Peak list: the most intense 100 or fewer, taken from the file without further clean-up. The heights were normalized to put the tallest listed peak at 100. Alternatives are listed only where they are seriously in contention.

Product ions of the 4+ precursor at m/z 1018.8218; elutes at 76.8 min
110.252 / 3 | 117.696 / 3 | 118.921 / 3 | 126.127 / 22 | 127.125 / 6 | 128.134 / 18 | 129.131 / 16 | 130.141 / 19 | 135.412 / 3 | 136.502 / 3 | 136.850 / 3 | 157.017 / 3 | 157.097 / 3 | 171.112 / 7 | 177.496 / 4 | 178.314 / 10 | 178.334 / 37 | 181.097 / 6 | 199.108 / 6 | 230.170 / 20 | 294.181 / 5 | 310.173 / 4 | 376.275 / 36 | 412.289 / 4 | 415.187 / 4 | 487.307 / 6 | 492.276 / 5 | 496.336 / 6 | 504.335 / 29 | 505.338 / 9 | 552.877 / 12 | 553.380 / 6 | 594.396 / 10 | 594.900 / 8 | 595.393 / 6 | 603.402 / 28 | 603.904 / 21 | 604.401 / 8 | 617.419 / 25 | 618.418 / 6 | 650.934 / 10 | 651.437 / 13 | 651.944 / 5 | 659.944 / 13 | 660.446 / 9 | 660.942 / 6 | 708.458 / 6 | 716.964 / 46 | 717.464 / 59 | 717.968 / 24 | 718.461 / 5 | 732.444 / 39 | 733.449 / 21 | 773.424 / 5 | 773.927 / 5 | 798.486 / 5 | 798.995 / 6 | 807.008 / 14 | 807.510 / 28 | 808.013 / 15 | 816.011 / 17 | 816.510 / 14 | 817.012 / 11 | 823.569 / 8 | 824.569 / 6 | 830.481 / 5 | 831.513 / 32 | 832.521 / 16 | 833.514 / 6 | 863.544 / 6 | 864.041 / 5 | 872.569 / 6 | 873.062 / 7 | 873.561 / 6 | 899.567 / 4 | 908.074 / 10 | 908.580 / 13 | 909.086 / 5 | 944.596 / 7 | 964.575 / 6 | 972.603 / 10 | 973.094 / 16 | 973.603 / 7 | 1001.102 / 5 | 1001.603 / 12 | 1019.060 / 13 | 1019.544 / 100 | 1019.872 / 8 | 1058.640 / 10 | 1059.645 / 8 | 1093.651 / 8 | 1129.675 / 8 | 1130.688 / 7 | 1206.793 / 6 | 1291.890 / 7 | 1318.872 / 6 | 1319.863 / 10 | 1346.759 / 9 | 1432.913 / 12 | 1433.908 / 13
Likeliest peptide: RK(+229.16)PVLPALTINPTIAEGPSPTSEGASEANLVDLQK(+229.16)
P(correct): 0.99
PTMs: a TMT 6/10/11-plex tag on K2 and a TMT 6/10/11-plex tag on K35
Bond coverage: 19 of 34
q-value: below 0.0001
Organism: Homo sapiens
Observed mass: 4071.258 Da
Fragment ions: 376.275 y1 +K(+229.16), 504.335 y2 +Q, 617.419 y3 +L, 732.444 y4 +D, 831.513 y5 +V, 944.596 y6 +L, 1058.640 y7 +N, 1129.675 y8 +A, 823.569 b5, 412.289 b5++, 496.336 b7++ +PA, 552.877 b8++ +L, 603.402 b9++ +T, 1318.872 b10 +I, 659.944 b10++, 1432.913 b11 +N, 716.964 b11++, 816.011 b13++ +PT, 872.569 b14++ +I, 908.074 b15++ +A, 972.603 b16++ +E, 1001.102 b17++ +G, 487.307 y2-NH3, 594.396 b3-NH3, 650.934 b10-H2O++, 651.437 b10-NH3++, 708.458 b11-NH3++, 807.008 b13-H2O++, 807.510 b13-NH3++, 863.544 b14-H2O++, 899.567 b15-NH3++, 171.112 int(PT-CO), 181.097 int(PT-H2O), 199.108 int(PT), 230.170 cleaved tag, 126.127 reporter ion, 127.125 reporter ion, 128.134 reporter ion, 129.131 reporter ion, 130.141 reporter ion, 505.338 y2 isotope, 553.380 b8++ isotope, 603.904 b9++ isotope, 604.401 b9++ 2nd isotope, 618.418 y3 isotope, 651.944 b10-NH3++ isotope, 660.446 b10++ isotope, 660.942 b10++ 2nd isotope, 717.464 b11++ isotope, 717.968 b11++ 2nd isotope, 733.449 y4 isotope, 808.013 b13-NH3++ isotope, 816.510 b13++ isotope, 817.012 b13++ 2nd isotope, 824.569 b5 isotope, 832.521 y5 isotope, 864.041 b14-H2O++ isotope, 908.580 b15++ isotope, 909.086 b15++ 2nd isotope, 1001.603 b17++ isotope, 1059.645 y7 isotope, 1130.688 y8 isotope, 1433.908 b11 isotope

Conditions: organism=Homo sapiens. The sample was digested using trypsin. The mass spectrometer used was Orbitrap Fusion Lumos, with HCD as the fragmentation method.